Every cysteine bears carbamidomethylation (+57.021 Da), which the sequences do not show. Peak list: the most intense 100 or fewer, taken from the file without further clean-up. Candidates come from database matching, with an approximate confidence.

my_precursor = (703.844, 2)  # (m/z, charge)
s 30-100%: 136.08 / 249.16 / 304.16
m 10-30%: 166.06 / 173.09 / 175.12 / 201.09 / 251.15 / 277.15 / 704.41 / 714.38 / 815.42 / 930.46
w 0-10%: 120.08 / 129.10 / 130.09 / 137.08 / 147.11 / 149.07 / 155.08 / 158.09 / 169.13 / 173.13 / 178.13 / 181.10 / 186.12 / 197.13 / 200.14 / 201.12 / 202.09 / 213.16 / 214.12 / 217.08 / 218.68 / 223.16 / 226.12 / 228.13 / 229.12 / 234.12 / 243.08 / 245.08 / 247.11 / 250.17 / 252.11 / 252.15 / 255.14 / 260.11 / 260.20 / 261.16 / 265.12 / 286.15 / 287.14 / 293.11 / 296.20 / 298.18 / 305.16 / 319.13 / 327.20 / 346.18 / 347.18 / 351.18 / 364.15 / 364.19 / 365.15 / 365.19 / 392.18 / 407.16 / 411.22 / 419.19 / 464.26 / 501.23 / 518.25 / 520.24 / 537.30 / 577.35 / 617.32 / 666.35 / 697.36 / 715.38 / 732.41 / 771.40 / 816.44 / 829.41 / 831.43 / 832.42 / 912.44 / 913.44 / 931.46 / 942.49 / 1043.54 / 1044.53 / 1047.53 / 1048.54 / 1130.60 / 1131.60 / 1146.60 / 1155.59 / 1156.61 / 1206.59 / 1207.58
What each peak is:
mz,ion
175.12,y1
304.16,y2
419.19,y3
518.25,y4
617.32,y5
714.38,y6
815.42,y7
930.46,y8
1043.54,y9
1206.59,y10
201.09,b2
364.15,b3
158.09,y1-NH3
286.15,y2-H2O
287.14,y2-NH3
501.23,y4-NH3
697.36,y6-NH3
912.44,y8-H2O
173.09,a2
169.13,int. PV-CO
197.13,int. PV
201.12,int. LD-CO
217.08,int. DT
229.12,int. LD
245.08,int. DE
249.16,int. YL-CO
265.12,int. EY-CO
277.15,int. YL
293.11,int. EY
296.20,int. PVV
298.18,int. TPV
392.18,int. YLD
411.22,int. PVVD
136.08,Imm-Y
137.08,Imm-Y iso1
202.09,b2 iso1
250.17,int. YL-CO iso1
305.16,y2 iso1
365.15,b3 iso1
715.38,y6 iso1
913.44,y8-H2O iso1
931.46,y8 iso1
1044.53,y9 iso1
Best candidate: AEYLDTPVVDER
Match confidence: 0.99
Runners-up: none found
Calculated monoisotopic mass: 1405.6725 Da
Share of listed intensity explained: 65%
Measured neutral mass: 1405.673 Da
Stretches of unproven order: A1-E2

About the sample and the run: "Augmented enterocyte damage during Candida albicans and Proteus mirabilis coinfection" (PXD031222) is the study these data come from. Organisms in this study: Candida albicans and Proteus mirabilis HI4320. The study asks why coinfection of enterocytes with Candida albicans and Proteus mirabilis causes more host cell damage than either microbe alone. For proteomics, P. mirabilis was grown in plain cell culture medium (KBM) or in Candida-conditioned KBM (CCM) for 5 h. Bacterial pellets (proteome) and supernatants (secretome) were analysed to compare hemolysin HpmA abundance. Sample conditions: strain: HI4320; medium: KBM cell culture medium; treatment: none (unconditioned medium); time: 5 h. Protease: trypsin. Measurements were performed with Q Exactive HF as the instrument.